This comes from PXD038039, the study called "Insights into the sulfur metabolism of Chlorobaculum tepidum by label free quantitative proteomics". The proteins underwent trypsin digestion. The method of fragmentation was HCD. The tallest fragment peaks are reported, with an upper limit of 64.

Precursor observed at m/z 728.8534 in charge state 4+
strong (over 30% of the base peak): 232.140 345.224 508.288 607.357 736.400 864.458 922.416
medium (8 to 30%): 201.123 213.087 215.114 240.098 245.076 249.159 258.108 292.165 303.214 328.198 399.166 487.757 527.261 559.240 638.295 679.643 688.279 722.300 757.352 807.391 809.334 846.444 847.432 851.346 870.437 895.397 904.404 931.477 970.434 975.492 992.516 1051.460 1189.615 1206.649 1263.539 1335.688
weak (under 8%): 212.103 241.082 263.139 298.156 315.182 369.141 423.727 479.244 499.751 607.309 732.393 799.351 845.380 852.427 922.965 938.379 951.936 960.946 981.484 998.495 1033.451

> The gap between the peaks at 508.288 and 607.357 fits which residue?
The spacing comes out at 99.069. That corresponds to valine (V), residue mass 99.068.

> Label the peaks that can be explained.
y2+ +GR 232.140; y3+ +L 345.224; y4+ +Y 508.288; y5+ +V 607.357; y6+ +E 736.400; y7+ +Q 864.458; y8+ +Q 992.516; y10+ +TI 1206.649; y11+ +E 1335.688; y12++ +K 732.393; y15++ +PDW 931.477; b2+ +LS 201.123; b5+ +YKD 607.309; b7+ +EA 807.391; b8+ +D 922.416; b9+ +E 1051.460; b11+ +PD 1263.539; b15++ 904.404; b16++ +I 960.946; y2-NH3+ 215.114; y3-NH3+ 328.198; y7-H2O+ 846.444; y7-NH3+ 847.432; y7-H2O++ 423.727; y8-NH3+ 975.492; y8-H2O++ 487.757; y10-NH3+ 1189.615; y15-NH3++ 922.965; b9-H2O+ 1033.451; b15-H2O++ 895.397; b16-H2O++ 951.936; internal-PD 213.087; internal-QE-H2O 240.098; internal-DE 245.076; internal-QE 258.108; internal-VY 263.139; internal-YK 292.165; internal-WK 315.182; internal-PDW 399.166; internal-PDWK 527.261; internal-PDWKET 757.352

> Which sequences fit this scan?
LSYKDEADEPDWKETIQQEVYLGR [firm, 99%]